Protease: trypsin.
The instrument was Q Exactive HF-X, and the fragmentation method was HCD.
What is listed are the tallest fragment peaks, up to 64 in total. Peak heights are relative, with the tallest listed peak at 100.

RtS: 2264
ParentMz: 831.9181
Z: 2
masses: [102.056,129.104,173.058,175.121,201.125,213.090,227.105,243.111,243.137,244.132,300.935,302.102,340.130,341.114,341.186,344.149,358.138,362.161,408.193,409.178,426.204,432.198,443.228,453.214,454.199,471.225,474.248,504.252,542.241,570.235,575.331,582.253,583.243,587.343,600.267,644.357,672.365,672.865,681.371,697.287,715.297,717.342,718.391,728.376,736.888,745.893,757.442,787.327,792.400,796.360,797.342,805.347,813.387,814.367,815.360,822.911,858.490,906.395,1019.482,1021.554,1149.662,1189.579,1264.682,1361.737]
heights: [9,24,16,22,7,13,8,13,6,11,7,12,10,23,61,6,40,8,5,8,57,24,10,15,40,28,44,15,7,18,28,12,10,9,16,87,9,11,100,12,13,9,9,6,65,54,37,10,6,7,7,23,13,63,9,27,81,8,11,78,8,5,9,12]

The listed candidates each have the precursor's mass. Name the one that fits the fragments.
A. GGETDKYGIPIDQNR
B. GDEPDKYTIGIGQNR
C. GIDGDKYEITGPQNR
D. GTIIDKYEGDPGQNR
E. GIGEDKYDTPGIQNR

Option B, GDEPDKYTIGIGQNR. The b and y ion matches total 1 for A, 17 for B, 1 for C, 3 for D and 1 for E.

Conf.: 99%
Peak assignments: immonium E = 102.056; b2 = 173.058; y1 = 175.121; int(PD) = 213.090; int(EP) = 227.105; int(QN) = 243.111; int(DK) = 244.132; b3 = 302.102; int(PDK) = 341.186; y4 = 474.248; int(PDKY) = 504.252; y10²⁺ = 575.331; y6 = 644.357; y12-H2O²⁺ = 672.365; y12-NH3²⁺ = 672.865; y12²⁺ = 681.371; int(PDKYTI) = 718.391; y13-H2O²⁺ = 736.888; y13²⁺ = 745.893; y7 = 757.442; b7 = 805.347; precursor-H2O²⁺ = 822.911; y8 = 858.490; b8 = 906.395; b9 = 1019.482; y9 = 1021.554; y10 = 1149.662; b11 = 1189.579; y11 = 1264.682; y12 = 1361.737